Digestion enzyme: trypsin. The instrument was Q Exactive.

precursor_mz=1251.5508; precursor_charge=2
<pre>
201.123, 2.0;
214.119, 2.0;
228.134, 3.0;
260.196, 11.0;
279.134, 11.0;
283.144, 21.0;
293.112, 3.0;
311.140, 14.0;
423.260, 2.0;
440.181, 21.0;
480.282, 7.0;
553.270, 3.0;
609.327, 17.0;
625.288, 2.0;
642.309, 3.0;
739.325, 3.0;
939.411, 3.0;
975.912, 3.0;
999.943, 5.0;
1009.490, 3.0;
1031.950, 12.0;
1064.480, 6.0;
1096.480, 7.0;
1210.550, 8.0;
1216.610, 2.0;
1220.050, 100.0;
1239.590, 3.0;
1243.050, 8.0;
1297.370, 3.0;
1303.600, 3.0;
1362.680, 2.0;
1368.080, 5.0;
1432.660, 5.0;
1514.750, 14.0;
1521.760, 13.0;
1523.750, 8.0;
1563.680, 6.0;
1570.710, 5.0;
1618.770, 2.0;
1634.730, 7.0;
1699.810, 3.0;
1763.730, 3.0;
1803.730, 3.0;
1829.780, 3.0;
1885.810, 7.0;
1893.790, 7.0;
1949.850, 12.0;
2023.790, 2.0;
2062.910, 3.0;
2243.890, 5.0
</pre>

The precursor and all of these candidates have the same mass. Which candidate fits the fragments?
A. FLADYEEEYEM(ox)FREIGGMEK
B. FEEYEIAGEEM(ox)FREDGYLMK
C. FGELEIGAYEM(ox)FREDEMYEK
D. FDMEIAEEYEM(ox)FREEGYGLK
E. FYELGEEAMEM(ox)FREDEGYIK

Option: E; peptide: FYELGEEAMEM(ox)FREDEGYIK. b and y ions with a match: 3 for A, 2 for B, 0 for C, 2 for D and 20 for E.

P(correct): 99%
Fragment matches: 260.196 [y2], 423.260 [y3], 480.282 [y4], 609.327 [y5], 1009.490 [y8], 1303.600 [y10], 1432.660 [y11], 1563.680 [y12], 1634.730 [y13], 1763.730 [y14], 1949.850 [y16], 2062.910 [y17], 1031.950 [y17++], 1096.480 [y18++], 311.140 [b2], 440.181 [b3], 553.270 [b4], 739.325 [b6], 939.411 [b8], 1893.790 [b15], 1064.480 [y18-CH4SO++], 1829.780 [b15-CH4SO], 283.144 [a2], 1243.050 [p-NH3++], 293.112 [int. YE]